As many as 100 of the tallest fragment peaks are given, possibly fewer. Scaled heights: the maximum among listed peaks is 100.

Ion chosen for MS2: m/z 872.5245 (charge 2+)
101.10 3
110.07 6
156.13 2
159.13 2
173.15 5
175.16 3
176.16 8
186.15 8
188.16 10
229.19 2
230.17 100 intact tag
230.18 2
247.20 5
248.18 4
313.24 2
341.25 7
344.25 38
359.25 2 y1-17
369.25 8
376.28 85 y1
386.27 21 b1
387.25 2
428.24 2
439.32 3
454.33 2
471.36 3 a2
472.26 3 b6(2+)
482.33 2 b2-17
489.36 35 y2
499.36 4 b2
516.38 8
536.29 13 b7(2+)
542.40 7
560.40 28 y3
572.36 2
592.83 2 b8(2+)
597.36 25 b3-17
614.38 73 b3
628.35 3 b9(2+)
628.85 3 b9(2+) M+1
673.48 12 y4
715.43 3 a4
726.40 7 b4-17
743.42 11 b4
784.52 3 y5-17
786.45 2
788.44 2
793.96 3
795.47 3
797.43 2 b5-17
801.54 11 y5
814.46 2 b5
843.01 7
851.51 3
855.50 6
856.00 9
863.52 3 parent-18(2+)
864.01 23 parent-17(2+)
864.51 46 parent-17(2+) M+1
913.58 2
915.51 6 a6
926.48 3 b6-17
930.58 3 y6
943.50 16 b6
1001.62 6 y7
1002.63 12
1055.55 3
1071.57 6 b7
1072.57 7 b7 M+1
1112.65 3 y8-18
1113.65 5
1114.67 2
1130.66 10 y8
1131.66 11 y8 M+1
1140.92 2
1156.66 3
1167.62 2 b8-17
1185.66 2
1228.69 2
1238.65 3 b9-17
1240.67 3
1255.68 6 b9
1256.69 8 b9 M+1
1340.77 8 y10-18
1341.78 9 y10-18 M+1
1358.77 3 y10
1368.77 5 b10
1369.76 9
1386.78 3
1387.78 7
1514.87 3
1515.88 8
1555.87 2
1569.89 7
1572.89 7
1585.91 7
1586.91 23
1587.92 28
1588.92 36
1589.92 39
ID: (+229.16)-RLDEAEQLALK(+229.16) (prob. 50%); alternatively (+229.16)-RLDEAEQIALK(+229.16) (prob. 50%)
Neutral mass: 1743.034 Da

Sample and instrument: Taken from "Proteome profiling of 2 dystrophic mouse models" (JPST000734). The origin of the sample is Mus musculus. The proteins had been digested by trypsin. For these measurements the instrument was Q Exactive and fragmentation was done by HCD.